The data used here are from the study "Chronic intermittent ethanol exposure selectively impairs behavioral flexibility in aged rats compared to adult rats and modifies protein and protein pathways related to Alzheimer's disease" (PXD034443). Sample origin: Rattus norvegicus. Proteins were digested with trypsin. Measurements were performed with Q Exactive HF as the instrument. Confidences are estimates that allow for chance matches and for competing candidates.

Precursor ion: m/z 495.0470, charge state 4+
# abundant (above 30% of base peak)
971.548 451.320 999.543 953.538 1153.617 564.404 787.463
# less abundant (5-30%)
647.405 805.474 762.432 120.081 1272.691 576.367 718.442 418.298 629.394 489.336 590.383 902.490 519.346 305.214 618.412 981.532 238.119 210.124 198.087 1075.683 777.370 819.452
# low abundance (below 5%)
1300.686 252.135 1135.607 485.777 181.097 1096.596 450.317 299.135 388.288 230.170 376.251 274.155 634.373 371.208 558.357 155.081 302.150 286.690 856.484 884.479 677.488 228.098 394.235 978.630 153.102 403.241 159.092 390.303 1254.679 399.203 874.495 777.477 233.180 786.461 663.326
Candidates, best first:
1. [+304.2071]-LTGADGT[-18.0106]PPGFLLK[+304.2071] [90%]
Modified residues: a TMTpro tag on the N-terminus, dehydration on T7 and a TMTpro tag on K14 | Theoretical neutral mass: 1976.1592 Da | Precursor error: -0.2 ppm | Source protein: Mitochondrial 2-oxoglutarate/malate carrier protein (Slc25a11, P97700) | Observed mass: 1976.159 Da | Residues whose order the peaks leave open: none
Annotated peaks: {"451.320": "y1", "564.404": "y2", "677.488": "y3", "978.630": "y6", "1075.683": "y7", "418.298": "b1", "519.346": "b2", "576.367": "b3", "647.405": "b4", "762.432": "b5", "819.452": "b6", "902.490": "b7", "999.543": "b8", "1096.596": "b9", "1153.617": "b10", "1300.686": "b11", "558.357": "b3-H2O", "629.394": "b4-H2O", "884.479": "b7-H2O", "981.532": "b8-H2O", "1135.607": "b10-H2O", "390.303": "a1", "874.495": "a7", "971.548": "a8", "1272.691": "a11", "153.102": "internal T[-18.0106]P-CO", "155.081": "internal PG", "181.097": "internal T[-18.0106]P", "238.119": "internal GT[-18.0106]P", "252.135": "internal PPG", "302.150": "internal PGF", "399.203": "internal PPGF", "120.081": "imm. F", "305.214": "tag ion"}